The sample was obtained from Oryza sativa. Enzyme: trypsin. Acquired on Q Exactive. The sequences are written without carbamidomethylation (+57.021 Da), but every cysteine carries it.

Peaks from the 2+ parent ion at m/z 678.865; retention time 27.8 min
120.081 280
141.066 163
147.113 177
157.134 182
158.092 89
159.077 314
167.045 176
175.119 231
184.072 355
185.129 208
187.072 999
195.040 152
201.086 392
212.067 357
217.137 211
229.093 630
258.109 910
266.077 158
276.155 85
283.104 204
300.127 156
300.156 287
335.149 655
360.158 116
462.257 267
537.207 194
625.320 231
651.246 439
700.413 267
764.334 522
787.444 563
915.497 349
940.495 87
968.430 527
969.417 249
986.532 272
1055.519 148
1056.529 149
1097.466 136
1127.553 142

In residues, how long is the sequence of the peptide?
A total of 14 residues.

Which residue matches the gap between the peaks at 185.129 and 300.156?
That is a gap of 115.027, so it matches aspartate (D) (residue mass 115.027).

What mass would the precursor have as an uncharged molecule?
It comes to 1355.715 Da, via (m/z − 1.00728) × 2.

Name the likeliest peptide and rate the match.
LADAAQSGNVAALR (99%)

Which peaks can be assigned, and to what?
mz,ion
157.134,a2
158.092,y1-NH3
175.119,y1
185.129,b2
258.109,internal ADA
300.156,b3
700.413,y7
787.444,y8
915.497,y9
986.532,y10

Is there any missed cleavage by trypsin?
No, none.

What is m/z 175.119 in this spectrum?
m/z 175.119 corresponds to y1, i.e. the last residue (R), charge 1+.

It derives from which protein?
Uncharacterized protein (OSJNBa0067N01.19, Q947X8), residues 43 to 56; number of other genes with the same peptide: 3.